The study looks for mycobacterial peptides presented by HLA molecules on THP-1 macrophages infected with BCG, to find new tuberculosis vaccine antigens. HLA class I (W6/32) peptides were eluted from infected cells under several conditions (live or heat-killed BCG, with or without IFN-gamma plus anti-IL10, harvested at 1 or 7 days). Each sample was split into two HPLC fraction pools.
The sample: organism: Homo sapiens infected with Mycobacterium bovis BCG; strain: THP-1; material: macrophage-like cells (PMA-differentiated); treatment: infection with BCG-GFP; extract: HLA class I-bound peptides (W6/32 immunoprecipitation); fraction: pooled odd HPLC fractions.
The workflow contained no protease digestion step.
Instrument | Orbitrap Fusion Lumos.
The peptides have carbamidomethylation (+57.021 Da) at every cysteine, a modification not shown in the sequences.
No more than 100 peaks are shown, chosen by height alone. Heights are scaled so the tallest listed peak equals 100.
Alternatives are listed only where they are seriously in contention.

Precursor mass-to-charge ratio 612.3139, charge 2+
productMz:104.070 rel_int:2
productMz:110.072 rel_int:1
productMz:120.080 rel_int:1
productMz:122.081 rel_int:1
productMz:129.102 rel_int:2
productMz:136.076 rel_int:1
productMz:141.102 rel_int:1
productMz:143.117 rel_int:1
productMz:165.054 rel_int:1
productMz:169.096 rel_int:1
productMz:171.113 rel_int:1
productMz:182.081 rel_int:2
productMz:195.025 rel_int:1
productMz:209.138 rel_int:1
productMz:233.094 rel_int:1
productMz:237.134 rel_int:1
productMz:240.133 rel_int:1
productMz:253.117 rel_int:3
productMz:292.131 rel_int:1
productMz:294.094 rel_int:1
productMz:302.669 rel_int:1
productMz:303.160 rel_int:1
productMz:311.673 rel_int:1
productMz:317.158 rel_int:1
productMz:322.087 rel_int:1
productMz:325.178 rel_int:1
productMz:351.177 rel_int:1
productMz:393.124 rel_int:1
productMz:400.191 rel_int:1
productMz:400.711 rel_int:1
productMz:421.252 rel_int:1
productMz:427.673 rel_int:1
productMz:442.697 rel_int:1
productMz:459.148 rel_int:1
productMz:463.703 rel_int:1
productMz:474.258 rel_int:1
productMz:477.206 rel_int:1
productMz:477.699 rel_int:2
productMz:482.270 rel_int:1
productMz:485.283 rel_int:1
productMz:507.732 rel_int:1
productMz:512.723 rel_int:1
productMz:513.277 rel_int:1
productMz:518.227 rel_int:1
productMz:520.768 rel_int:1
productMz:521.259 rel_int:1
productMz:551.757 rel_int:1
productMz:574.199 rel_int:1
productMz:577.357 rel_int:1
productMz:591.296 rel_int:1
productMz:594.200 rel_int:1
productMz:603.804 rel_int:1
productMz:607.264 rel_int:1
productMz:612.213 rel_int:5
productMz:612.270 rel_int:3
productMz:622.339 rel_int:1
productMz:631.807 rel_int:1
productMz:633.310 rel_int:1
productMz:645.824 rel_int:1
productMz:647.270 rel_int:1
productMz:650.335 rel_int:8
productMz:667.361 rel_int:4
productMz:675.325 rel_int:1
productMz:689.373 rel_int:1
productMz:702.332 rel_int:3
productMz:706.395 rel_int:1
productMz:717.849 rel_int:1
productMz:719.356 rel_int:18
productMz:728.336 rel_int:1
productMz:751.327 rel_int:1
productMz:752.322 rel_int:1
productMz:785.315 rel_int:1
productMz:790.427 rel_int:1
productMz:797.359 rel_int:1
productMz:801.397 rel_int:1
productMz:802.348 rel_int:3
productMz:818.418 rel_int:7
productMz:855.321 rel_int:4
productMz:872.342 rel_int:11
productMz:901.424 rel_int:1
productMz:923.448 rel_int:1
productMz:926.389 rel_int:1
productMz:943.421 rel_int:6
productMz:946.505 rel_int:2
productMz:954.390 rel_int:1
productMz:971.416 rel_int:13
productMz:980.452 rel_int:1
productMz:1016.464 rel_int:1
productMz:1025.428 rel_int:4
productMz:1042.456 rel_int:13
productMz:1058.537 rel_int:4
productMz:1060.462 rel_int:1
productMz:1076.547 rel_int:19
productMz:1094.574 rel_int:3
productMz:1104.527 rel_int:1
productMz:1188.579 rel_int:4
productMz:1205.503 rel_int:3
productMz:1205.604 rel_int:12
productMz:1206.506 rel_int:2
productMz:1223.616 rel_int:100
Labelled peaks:
ion	m/z
precursor	1223.616
y8-H2O	1076.547
y6-NH3	818.418
b8	1058.537
y8	1094.574
y7-NH3	946.505
y5	706.395
precursor-NH3++	603.804
b8-NH3++	521.259
y5-NH3	689.373
y7++	482.270
y3	421.252
y4	577.357
imm(F)	120.080
b4	518.227
b5	647.270
a2	233.094
b8-H2O++	520.768
Match: EMKEERVRF
ID confidence: probable, 90%
Next best: none
Precursor mass error: +0.3 ppm
Bond coverage: 6 of 8
Observed mass: 1222.613 Da